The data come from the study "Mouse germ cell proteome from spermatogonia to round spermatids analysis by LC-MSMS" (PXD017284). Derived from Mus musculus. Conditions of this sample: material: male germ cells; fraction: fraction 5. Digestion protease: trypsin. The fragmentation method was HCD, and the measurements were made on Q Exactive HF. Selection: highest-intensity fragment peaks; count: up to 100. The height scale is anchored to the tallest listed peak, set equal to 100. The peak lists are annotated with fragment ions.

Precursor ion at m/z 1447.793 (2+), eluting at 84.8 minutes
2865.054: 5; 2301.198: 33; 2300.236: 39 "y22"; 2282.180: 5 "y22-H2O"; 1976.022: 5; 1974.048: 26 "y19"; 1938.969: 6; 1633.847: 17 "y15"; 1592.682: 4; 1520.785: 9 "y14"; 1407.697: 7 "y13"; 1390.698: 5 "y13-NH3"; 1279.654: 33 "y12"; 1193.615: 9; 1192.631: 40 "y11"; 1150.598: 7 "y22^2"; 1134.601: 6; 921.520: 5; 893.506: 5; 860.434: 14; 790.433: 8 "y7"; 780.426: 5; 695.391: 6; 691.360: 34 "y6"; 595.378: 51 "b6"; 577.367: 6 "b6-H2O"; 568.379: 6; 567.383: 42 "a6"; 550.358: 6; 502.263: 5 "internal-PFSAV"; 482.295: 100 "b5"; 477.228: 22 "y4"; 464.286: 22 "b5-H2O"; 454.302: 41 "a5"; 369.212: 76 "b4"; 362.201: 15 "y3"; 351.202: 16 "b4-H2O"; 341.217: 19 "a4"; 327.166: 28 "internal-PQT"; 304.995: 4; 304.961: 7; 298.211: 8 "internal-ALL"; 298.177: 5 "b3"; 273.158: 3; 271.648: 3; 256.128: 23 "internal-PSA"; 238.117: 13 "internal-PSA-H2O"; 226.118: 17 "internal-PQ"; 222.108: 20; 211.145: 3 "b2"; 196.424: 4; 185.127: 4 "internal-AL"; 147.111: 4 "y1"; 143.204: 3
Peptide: LPSALLPQTPGSVLLQSPFSAVTLDQSK 0.99
PTMs: none
Formula: C131H216N32O41
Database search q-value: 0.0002
Protein: Sal-like protein 4 (Sall4, Q8BX22)
Residues: 331-358